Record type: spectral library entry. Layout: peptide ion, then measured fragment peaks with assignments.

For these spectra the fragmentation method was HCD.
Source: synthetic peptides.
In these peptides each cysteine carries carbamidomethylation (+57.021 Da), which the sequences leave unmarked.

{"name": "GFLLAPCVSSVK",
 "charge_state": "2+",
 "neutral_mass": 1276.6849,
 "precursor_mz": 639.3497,
 "peak_list": [
  {"mz": 120.0807, "intensity": 31, "ion": "imm. F"},
  {"mz": 147.1129, "intensity": 23, "ion": "y1"},
  {"mz": 173.1287, "intensity": 11},
  {"mz": 177.1022, "intensity": 102, "ion": "a2"},
  {"mz": 185.1284, "intensity": 12, "ion": "int(LA)"},
  {"mz": 199.1805, "intensity": 30, "ion": "int(LL-CO)"},
  {"mz": 205.0970, "intensity": 126, "ion": "b2"},
  {"mz": 227.1752, "intensity": 46, "ion": "int(LL)"},
  {"mz": 233.1646, "intensity": 27, "ion": "int(FL-CO)"},
  {"mz": 243.1358, "intensity": 13},
  {"mz": 261.1600, "intensity": 22, "ion": "int(FL)"},
  {"mz": 273.1599, "intensity": 54},
  {"mz": 276.1341, "intensity": 27},
  {"mz": 298.2119, "intensity": 27, "ion": "int(LLA)"},
  {"mz": 318.1810, "intensity": 487, "ion": "b3"},
  {"mz": 333.2130, "intensity": 16, "ion": "y3"},
  {"mz": 344.1964, "intensity": 34},
  {"mz": 361.2236, "intensity": 44},
  {"mz": 386.2465, "intensity": 12},
  {"mz": 388.7020, "intensity": 79, "ion": "y7^2+"},
  {"mz": 389.2175, "intensity": 196},
  {"mz": 403.2710, "intensity": 38, "ion": "a4"},
  {"mz": 420.2444, "intensity": 31, "ion": "y4"},
  {"mz": 424.2203, "intensity": 50, "ion": "y8^2+"},
  {"mz": 431.2653, "intensity": 157, "ion": "b4"},
  {"mz": 457.2806, "intensity": 57},
  {"mz": 467.7398, "intensity": 11},
  {"mz": 468.2389, "intensity": 19},
  {"mz": 474.3072, "intensity": 169, "ion": "a5"},
  {"mz": 480.7626, "intensity": 19, "ion": "y9^2+"},
  {"mz": 502.3024, "intensity": 244, "ion": "b5"},
  {"mz": 537.3055, "intensity": 53, "ion": "y10^2+"},
  {"mz": 539.7856, "intensity": 14},
  {"mz": 577.6394, "intensity": 24},
  {"mz": 577.9666, "intensity": 12},
  {"mz": 593.9093, "intensity": 13},
  {"mz": 603.3226, "intensity": 13},
  {"mz": 603.6586, "intensity": 14},
  {"mz": 630.3533, "intensity": 37},
  {"mz": 630.8483, "intensity": 37},
  {"mz": 679.3432, "intensity": 13, "ion": "y6"},
  {"mz": 776.3970, "intensity": 1000, "ion": "y7"},
  {"mz": 847.4343, "intensity": 549, "ion": "y8"},
  {"mz": 870.4191, "intensity": 12},
  {"mz": 934.4694, "intensity": 16},
  {"mz": 935.4767, "intensity": 20},
  {"mz": 960.5182, "intensity": 286, "ion": "y9"},
  {"mz": 1017.4863, "intensity": 23},
  {"mz": 1073.6062, "intensity": 46, "ion": "y10"},
  {"mz": 1078.5591, "intensity": 10}
]}
Reliability: near certain

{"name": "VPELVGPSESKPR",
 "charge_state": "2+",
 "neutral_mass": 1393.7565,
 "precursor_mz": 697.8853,
 "peak_list": [
  {"mz": 169.1339, "intensity": 66, "ion": "a2"},
  {"mz": 197.1285, "intensity": 83, "ion": "b2"},
  {"mz": 227.1027, "intensity": 76, "ion": "int(PE)"},
  {"mz": 243.1331, "intensity": 18, "ion": "int(EL)"},
  {"mz": 272.1713, "intensity": 78, "ion": "y2"},
  {"mz": 326.1712, "intensity": 165, "ion": "b3"},
  {"mz": 340.1863, "intensity": 156, "ion": "int(PEL)"},
  {"mz": 342.2032, "intensity": 10, "ion": "int(ELV)"},
  {"mz": 400.2663, "intensity": 16, "ion": "y3"},
  {"mz": 411.2601, "intensity": 132, "ion": "a4"},
  {"mz": 429.2296, "intensity": 28, "ion": "y8^2+"},
  {"mz": 439.2549, "intensity": 443, "ion": "b4"},
  {"mz": 478.7622, "intensity": 45, "ion": "y9^2+"},
  {"mz": 487.2983, "intensity": 62, "ion": "y4"},
  {"mz": 496.2769, "intensity": 48, "ion": "int(PELVG)"},
  {"mz": 510.3284, "intensity": 134, "ion": "a5"},
  {"mz": 535.3044, "intensity": 120, "ion": "y10^2+"},
  {"mz": 538.3235, "intensity": 380, "ion": "b5"},
  {"mz": 567.3487, "intensity": 30, "ion": "a6"},
  {"mz": 586.2831, "intensity": 11},
  {"mz": 590.8196, "intensity": 29, "ion": "y11-H2O^2+"},
  {"mz": 595.3448, "intensity": 138, "ion": "b6"},
  {"mz": 599.8254, "intensity": 104, "ion": "y11^2+"},
  {"mz": 616.3386, "intensity": 18, "ion": "y5"},
  {"mz": 634.3249, "intensity": 12},
  {"mz": 639.3574, "intensity": 18},
  {"mz": 639.8470, "intensity": 12},
  {"mz": 648.3514, "intensity": 921, "ion": "y12^2+"},
  {"mz": 679.8701, "intensity": 10},
  {"mz": 680.3502, "intensity": 14},
  {"mz": 688.8826, "intensity": 132, "ion": "precursor-H2O^2+"},
  {"mz": 689.8769, "intensity": 16},
  {"mz": 703.3766, "intensity": 13, "ion": "y6"},
  {"mz": 800.4263, "intensity": 330, "ion": "y7"},
  {"mz": 840.4266, "intensity": 13, "ion": "y8-NH3"},
  {"mz": 857.4478, "intensity": 1000, "ion": "y8"},
  {"mz": 908.4762, "intensity": 28, "ion": "b9"},
  {"mz": 956.5159, "intensity": 350, "ion": "y9"},
  {"mz": 1069.6001, "intensity": 98, "ion": "y10"},
  {"mz": 1123.5928, "intensity": 37, "ion": "b11"},
  {"mz": 1198.6450, "intensity": 101, "ion": "y11"},
  {"mz": 1295.6836, "intensity": 14}
]}
Reliability: near certain

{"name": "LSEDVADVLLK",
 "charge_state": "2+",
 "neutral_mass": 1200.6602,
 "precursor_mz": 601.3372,
 "peak_list": [
  {"mz": 110.0713, "intensity": 28},
  {"mz": 120.0809, "intensity": 166},
  {"mz": 125.1075, "intensity": 39},
  {"mz": 129.1023, "intensity": 64, "ion": "y1-H2O"},
  {"mz": 130.0863, "intensity": 50, "ion": "y1-NH3"},
  {"mz": 136.0759, "intensity": 38},
  {"mz": 147.1129, "intensity": 170, "ion": "y1"},
  {"mz": 155.1181, "intensity": 52},
  {"mz": 165.1022, "intensity": 66},
  {"mz": 171.1128, "intensity": 27, "ion": "int(VA)"},
  {"mz": 173.1285, "intensity": 457, "ion": "a2"},
  {"mz": 175.1189, "intensity": 65},
  {"mz": 183.1128, "intensity": 192, "ion": "b2-H2O"},
  {"mz": 189.0871, "intensity": 54, "ion": "int(SE-CO)"},
  {"mz": 199.0717, "intensity": 67, "ion": "int(SE-H2O)"},
  {"mz": 199.1807, "intensity": 41, "ion": "int(LL-CO)"},
  {"mz": 201.1234, "intensity": 621, "ion": "b2"},
  {"mz": 215.1392, "intensity": 30},
  {"mz": 217.0818, "intensity": 100, "ion": "int(SE)"},
  {"mz": 227.1752, "intensity": 29, "ion": "int(LL)"},
  {"mz": 245.0768, "intensity": 44, "ion": "int(ED)"},
  {"mz": 259.1076, "intensity": 48},
  {"mz": 260.1968, "intensity": 151, "ion": "y2"},
  {"mz": 271.1118, "intensity": 188},
  {"mz": 276.1342, "intensity": 272},
  {"mz": 277.1186, "intensity": 33},
  {"mz": 286.1399, "intensity": 27, "ion": "int(DVA)"},
  {"mz": 298.1392, "intensity": 45},
  {"mz": 312.1555, "intensity": 329, "ion": "b3-H2O"},
  {"mz": 312.1767, "intensity": 41},
  {"mz": 314.1346, "intensity": 27},
  {"mz": 326.1350, "intensity": 44},
  {"mz": 330.1652, "intensity": 62, "ion": "b3"},
  {"mz": 332.1086, "intensity": 151, "ion": "int(SED)"},
  {"mz": 373.2808, "intensity": 160, "ion": "y3"},
  {"mz": 375.2024, "intensity": 36},
  {"mz": 399.1870, "intensity": 28},
  {"mz": 399.2226, "intensity": 42, "ion": "int(ADVL)"},
  {"mz": 403.1825, "intensity": 57},
  {"mz": 411.2468, "intensity": 35},
  {"mz": 413.1670, "intensity": 29},
  {"mz": 425.2574, "intensity": 26},
  {"mz": 427.1827, "intensity": 77, "ion": "b4-H2O"},
  {"mz": 429.1982, "intensity": 27},
  {"mz": 431.1765, "intensity": 106, "ion": "int(SEDV)"},
  {"mz": 445.1927, "intensity": 243, "ion": "b4"},
  {"mz": 472.3492, "intensity": 173, "ion": "y4"},
  {"mz": 479.2140, "intensity": 61},
  {"mz": 479.7155, "intensity": 83},
  {"mz": 498.2556, "intensity": 34},
  {"mz": 501.2780, "intensity": 53, "ion": "y9^2+"},
  {"mz": 502.2116, "intensity": 45},
  {"mz": 502.7100, "intensity": 46},
  {"mz": 512.1994, "intensity": 48},
  {"mz": 512.3078, "intensity": 30},
  {"mz": 516.2669, "intensity": 105, "ion": "a5"},
  {"mz": 519.9615, "intensity": 35},
  {"mz": 520.2935, "intensity": 103},
  {"mz": 520.6265, "intensity": 34},
  {"mz": 524.3307, "intensity": 27},
  {"mz": 526.2513, "intensity": 67, "ion": "b5-H2O"},
  {"mz": 533.2620, "intensity": 28},
  {"mz": 535.7910, "intensity": 54, "ion": "y10-H2O^2+"},
  {"mz": 544.2604, "intensity": 103, "ion": "b5"},
  {"mz": 544.7952, "intensity": 118, "ion": "y10^2+"},
  {"mz": 558.2808, "intensity": 27},
  {"mz": 583.3238, "intensity": 27},
  {"mz": 587.3759, "intensity": 213, "ion": "y5"},
  {"mz": 591.7894, "intensity": 62},
  {"mz": 592.2886, "intensity": 81},
  {"mz": 592.3328, "intensity": 203, "ion": "precursor-H2O^2+"},
  {"mz": 592.7822, "intensity": 45},
  {"mz": 611.2633, "intensity": 30},
  {"mz": 613.3201, "intensity": 50},
  {"mz": 658.4132, "intensity": 1000, "ion": "y6"},
  {"mz": 705.3686, "intensity": 28},
  {"mz": 712.3839, "intensity": 29},
  {"mz": 712.8807, "intensity": 97},
  {"mz": 713.3824, "intensity": 147},
  {"mz": 713.8821, "intensity": 254},
  {"mz": 714.3723, "intensity": 160},
  {"mz": 726.4043, "intensity": 27},
  {"mz": 730.3231, "intensity": 39, "ion": "b7"},
  {"mz": 742.3602, "intensity": 39},
  {"mz": 757.4818, "intensity": 416, "ion": "y7"},
  {"mz": 762.4176, "intensity": 44},
  {"mz": 762.9165, "intensity": 75},
  {"mz": 763.4164, "intensity": 91},
  {"mz": 779.9368, "intensity": 60},
  {"mz": 790.3879, "intensity": 66},
  {"mz": 829.3954, "intensity": 54, "ion": "b8"},
  {"mz": 869.4854, "intensity": 49},
  {"mz": 872.5089, "intensity": 897, "ion": "y8"},
  {"mz": 887.4967, "intensity": 53},
  {"mz": 942.4787, "intensity": 40, "ion": "b9"},
  {"mz": 983.5400, "intensity": 69, "ion": "y9-H2O"},
  {"mz": 1001.5516, "intensity": 882, "ion": "y9"},
  {"mz": 1070.5708, "intensity": 93, "ion": "y10-H2O"},
  {"mz": 1088.5835, "intensity": 827, "ion": "y10"},
  {"mz": 1098.5684, "intensity": 55}
]}
Reliability: near certain

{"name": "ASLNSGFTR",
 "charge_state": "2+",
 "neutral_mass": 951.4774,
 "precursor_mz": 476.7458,
 "peak_list": [
  {"mz": 113.0708, "intensity": 43},
  {"mz": 120.0808, "intensity": 99, "ion": "imm. F"},
  {"mz": 129.1024, "intensity": 118},
  {"mz": 130.0862, "intensity": 32},
  {"mz": 131.0816, "intensity": 134, "ion": "a2"},
  {"mz": 136.0757, "intensity": 78},
  {"mz": 147.1127, "intensity": 88},
  {"mz": 157.1334, "intensity": 33},
  {"mz": 159.0764, "intensity": 246, "ion": "b2"},
  {"mz": 165.1020, "intensity": 33},
  {"mz": 166.0612, "intensity": 87},
  {"mz": 173.1284, "intensity": 100, "ion": "int(SL-CO)"},
  {"mz": 175.0715, "intensity": 41},
  {"mz": 175.1189, "intensity": 104, "ion": "y1"},
  {"mz": 178.2134, "intensity": 34},
  {"mz": 183.1126, "intensity": 50, "ion": "int(SL-H2O)"},
  {"mz": 185.1646, "intensity": 42},
  {"mz": 187.0899, "intensity": 37},
  {"mz": 191.1178, "intensity": 54},
  {"mz": 200.1393, "intensity": 58, "ion": "int(LN-CO)"},
  {"mz": 201.1233, "intensity": 152, "ion": "int(SL)"},
  {"mz": 207.1129, "intensity": 82},
  {"mz": 209.1393, "intensity": 66},
  {"mz": 213.1597, "intensity": 37},
  {"mz": 219.1119, "intensity": 66},
  {"mz": 220.1080, "intensity": 94},
  {"mz": 228.1343, "intensity": 163, "ion": "int(LN)"},
  {"mz": 235.1078, "intensity": 73},
  {"mz": 237.1345, "intensity": 306},
  {"mz": 249.0899, "intensity": 53},
  {"mz": 254.1498, "intensity": 315, "ion": "b3-H2O"},
  {"mz": 259.0923, "intensity": 49},
  {"mz": 262.1511, "intensity": 40},
  {"mz": 272.1606, "intensity": 40, "ion": "b3"},
  {"mz": 276.1345, "intensity": 41},
  {"mz": 276.1682, "intensity": 61, "ion": "y2"},
  {"mz": 286.1400, "intensity": 55},
  {"mz": 315.1666, "intensity": 42, "ion": "int(SLN)"},
  {"mz": 332.1629, "intensity": 29, "ion": "y6-H2O^2+"},
  {"mz": 341.1695, "intensity": 35, "ion": "y6^2+"},
  {"mz": 348.1552, "intensity": 31},
  {"mz": 360.2077, "intensity": 109},
  {"mz": 361.6771, "intensity": 51},
  {"mz": 362.1791, "intensity": 165},
  {"mz": 371.2298, "intensity": 30},
  {"mz": 375.2351, "intensity": 50},
  {"mz": 386.2035, "intensity": 43, "ion": "b4"},
  {"mz": 388.7058, "intensity": 178, "ion": "y7-H2O^2+"},
  {"mz": 389.1985, "intensity": 112, "ion": "y7-NH3^2+"},
  {"mz": 391.2181, "intensity": 53},
  {"mz": 393.7247, "intensity": 38},
  {"mz": 397.7114, "intensity": 223, "ion": "y7^2+"},
  {"mz": 399.2245, "intensity": 30},
  {"mz": 403.1889, "intensity": 33},
  {"mz": 412.1914, "intensity": 59},
  {"mz": 419.7284, "intensity": 108},
  {"mz": 421.1974, "intensity": 34},
  {"mz": 423.2358, "intensity": 53, "ion": "y3"},
  {"mz": 427.2377, "intensity": 321},
  {"mz": 432.2223, "intensity": 49, "ion": "y8-H2O^2+"},
  {"mz": 432.7141, "intensity": 63, "ion": "y8-NH3^2+"},
  {"mz": 435.2430, "intensity": 38},
  {"mz": 437.2149, "intensity": 40},
  {"mz": 440.2363, "intensity": 92},
  {"mz": 441.2270, "intensity": 83, "ion": "y8^2+"},
  {"mz": 444.2500, "intensity": 43},
  {"mz": 458.2421, "intensity": 90},
  {"mz": 458.7349, "intensity": 53},
  {"mz": 459.2253, "intensity": 140},
  {"mz": 467.2422, "intensity": 84},
  {"mz": 467.7384, "intensity": 182, "ion": "precursor-H2O^2+"},
  {"mz": 468.2339, "intensity": 160, "ion": "precursor-NH3^2+"},
  {"mz": 473.2355, "intensity": 30, "ion": "b5"},
  {"mz": 480.2559, "intensity": 371, "ion": "y4"},
  {"mz": 530.3296, "intensity": 57},
  {"mz": 553.3181, "intensity": 62},
  {"mz": 567.2885, "intensity": 592, "ion": "y5"},
  {"mz": 602.3616, "intensity": 56},
  {"mz": 663.3205, "intensity": 50, "ion": "y6-H2O"},
  {"mz": 664.3049, "intensity": 151, "ion": "y6-NH3"},
  {"mz": 667.3309, "intensity": 49},
  {"mz": 675.3752, "intensity": 39},
  {"mz": 676.3836, "intensity": 107},
  {"mz": 678.3691, "intensity": 30},
  {"mz": 681.3312, "intensity": 1000, "ion": "y6"},
  {"mz": 703.4116, "intensity": 51},
  {"mz": 709.3255, "intensity": 72},
  {"mz": 716.4088, "intensity": 452},
  {"mz": 718.3768, "intensity": 33},
  {"mz": 719.4102, "intensity": 96},
  {"mz": 722.3540, "intensity": 30},
  {"mz": 723.3496, "intensity": 73},
  {"mz": 751.4067, "intensity": 31},
  {"mz": 767.3661, "intensity": 33},
  {"mz": 777.3864, "intensity": 69, "ion": "y7-NH3"},
  {"mz": 781.4305, "intensity": 33},
  {"mz": 793.4432, "intensity": 32},
  {"mz": 794.4142, "intensity": 347, "ion": "y7"},
  {"mz": 838.4557, "intensity": 81},
  {"mz": 881.4460, "intensity": 74, "ion": "y8"}
]}
Reliability: near certain